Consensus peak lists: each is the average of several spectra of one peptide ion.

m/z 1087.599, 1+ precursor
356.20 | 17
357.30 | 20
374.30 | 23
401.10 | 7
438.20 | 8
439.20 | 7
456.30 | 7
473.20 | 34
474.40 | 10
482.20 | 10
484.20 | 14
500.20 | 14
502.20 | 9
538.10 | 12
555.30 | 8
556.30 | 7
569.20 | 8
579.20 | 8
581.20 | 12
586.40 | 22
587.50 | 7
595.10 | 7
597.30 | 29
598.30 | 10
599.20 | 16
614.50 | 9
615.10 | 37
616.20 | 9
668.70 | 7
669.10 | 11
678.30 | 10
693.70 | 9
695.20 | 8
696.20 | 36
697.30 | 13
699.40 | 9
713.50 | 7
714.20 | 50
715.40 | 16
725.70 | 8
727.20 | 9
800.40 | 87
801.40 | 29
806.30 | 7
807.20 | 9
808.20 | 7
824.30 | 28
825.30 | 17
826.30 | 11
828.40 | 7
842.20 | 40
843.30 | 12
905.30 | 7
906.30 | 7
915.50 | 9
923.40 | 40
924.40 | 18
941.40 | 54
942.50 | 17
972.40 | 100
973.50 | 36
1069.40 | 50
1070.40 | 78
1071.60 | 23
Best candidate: DGDTLLVQVK
Estimated probability: 0.99
Modified residues: none | Chemical formula: C47H82N12O17 | Theoretical neutral mass: 1086.5921 Da | Intensity explained: 67% | Protein match: Outer membrane protein assembly factor BamA (bamA, P0A940) | Protein positions: 80-89 | Organism: Escherichia coli | Stretches of unproven order: none
Fragment assignments:
356.20 | 17 y3-H2O
357.30 | 20 ?
374.30 | 23 ?
401.10 | 7 ?
438.20 | 8 ?
439.20 | 7 ?
456.30 | 7 ?
473.20 | 34 y4
474.40 | 10 y4 isotope
482.20 | 10 ?
484.20 | 14 b5-H2O
500.20 | 14 ?
502.20 | 9 b5
538.10 | 12 ?
555.30 | 8 ?
556.30 | 7 ?
569.20 | 8 ?
579.20 | 8 ?
581.20 | 12 ?
586.40 | 22 y5
587.50 | 7 y5 isotope
595.10 | 7 ?
597.30 | 29 b6-H2O
598.30 | 10 b6-H2O isotope
599.20 | 16 ?
614.50 | 9 ?
615.10 | 37 b6
616.20 | 9 b6 isotope
668.70 | 7 ?
669.10 | 11 ?
678.30 | 10 ?
693.70 | 9 ?
695.20 | 8 ?
696.20 | 36 b7-H2O
697.30 | 13 b7-H2O isotope
699.40 | 9 y6
713.50 | 7 ?
714.20 | 50 b7
715.40 | 16 ?
725.70 | 8 ?
727.20 | 9 ?
800.40 | 87 y7
801.40 | 29 y7 isotope
806.30 | 7 ?
807.20 | 9 ?
808.20 | 7 ?
824.30 | 28 b8-H2O
825.30 | 17 b8-H2O isotope
826.30 | 11 ?
828.40 | 7 ?
842.20 | 40 b8
843.30 | 12 b8 isotope
905.30 | 7 ?
906.30 | 7 ?
915.50 | 9 y8
923.40 | 40 b9-H2O
924.40 | 18 b9-H2O isotope
941.40 | 54 b9
942.50 | 17 b9 isotope
972.40 | 100 y9
973.50 | 36 y9 isotope
1069.40 | 50 parent-H2O
1070.40 | 78 ?
1071.60 | 23 ?

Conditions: Derived from Escherichia coli. MS/MS fragmentation: CID. Fragments were measured at unit resolution, so match them within 0.5 m/z.